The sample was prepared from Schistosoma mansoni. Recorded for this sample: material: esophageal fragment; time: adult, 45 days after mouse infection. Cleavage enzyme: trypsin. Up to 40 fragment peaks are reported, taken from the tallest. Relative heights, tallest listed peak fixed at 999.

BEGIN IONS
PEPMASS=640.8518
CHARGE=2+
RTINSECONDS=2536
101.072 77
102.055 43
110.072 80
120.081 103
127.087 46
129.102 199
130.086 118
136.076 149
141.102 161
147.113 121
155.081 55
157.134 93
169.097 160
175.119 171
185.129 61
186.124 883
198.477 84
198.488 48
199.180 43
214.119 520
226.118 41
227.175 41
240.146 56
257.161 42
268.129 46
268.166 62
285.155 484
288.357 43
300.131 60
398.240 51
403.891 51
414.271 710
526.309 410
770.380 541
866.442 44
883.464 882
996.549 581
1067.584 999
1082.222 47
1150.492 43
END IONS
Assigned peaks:
ion	m/z
immonium E	102.06
immonium H	110.07
AL-CO internal	157.13
y1	175.12
AL internal	185.13
a2	186.12
LL-CO internal	199.18
b2	214.12
LL internal	227.18
a3	257.16
b3-NH3	268.13
b3	285.16
b4	398.24
y4	526.31
y6	770.38
y7-NH3	866.44
y7	883.46
y8	996.55
y9	1067.58
Likeliest peptide: NVALLEDTHLR
Confidence in the match: 0.99
Modifications: none; Monoisotopic mass: 1279.6884 Da; Cleavages seen: 6 of 10; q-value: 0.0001; Source protein: Fragile X related 2, frx2 (A0A3Q0KCP9); Location: 229-239; Taxon: Schistosoma mansoni